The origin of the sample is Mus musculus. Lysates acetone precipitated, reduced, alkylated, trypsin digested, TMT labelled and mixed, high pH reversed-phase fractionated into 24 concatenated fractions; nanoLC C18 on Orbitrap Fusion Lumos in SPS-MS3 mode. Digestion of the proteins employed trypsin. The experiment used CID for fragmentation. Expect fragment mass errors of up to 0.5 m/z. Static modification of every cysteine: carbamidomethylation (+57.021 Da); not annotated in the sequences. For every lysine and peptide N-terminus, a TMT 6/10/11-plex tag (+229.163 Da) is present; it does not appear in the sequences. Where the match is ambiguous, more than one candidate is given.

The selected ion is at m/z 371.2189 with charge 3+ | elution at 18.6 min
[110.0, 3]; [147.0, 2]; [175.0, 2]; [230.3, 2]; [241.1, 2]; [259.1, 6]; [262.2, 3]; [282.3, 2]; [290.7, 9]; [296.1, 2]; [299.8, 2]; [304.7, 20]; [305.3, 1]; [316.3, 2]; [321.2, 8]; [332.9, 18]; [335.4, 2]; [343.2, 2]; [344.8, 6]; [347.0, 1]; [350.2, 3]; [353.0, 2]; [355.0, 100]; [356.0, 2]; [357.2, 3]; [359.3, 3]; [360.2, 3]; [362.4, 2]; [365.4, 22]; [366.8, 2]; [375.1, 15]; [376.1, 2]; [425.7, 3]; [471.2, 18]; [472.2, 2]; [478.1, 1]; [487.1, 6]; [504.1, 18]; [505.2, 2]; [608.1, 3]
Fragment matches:
- imm. H, 110.0
- y1, 175.0
- y2, 262.2
- b3(2+), 304.7
- y5(2+), 321.2
- y3-H2O, 357.2
- parent-H2O(3+), 365.4
- y3, 375.1
- b5(2+), 425.7
- b2, 471.2
- b2+i, 472.2
- y4, 504.1
- y4+i, 505.2
Peptide call: LQHELSR - 0.99
PTMs: only the fixed ones
Calculated mass: 1110.6348 Da
Precursor mass error: +0.0 ppm
Cleavages seen: 5 of 6
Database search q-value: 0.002
Order taken from the database: L1-Q2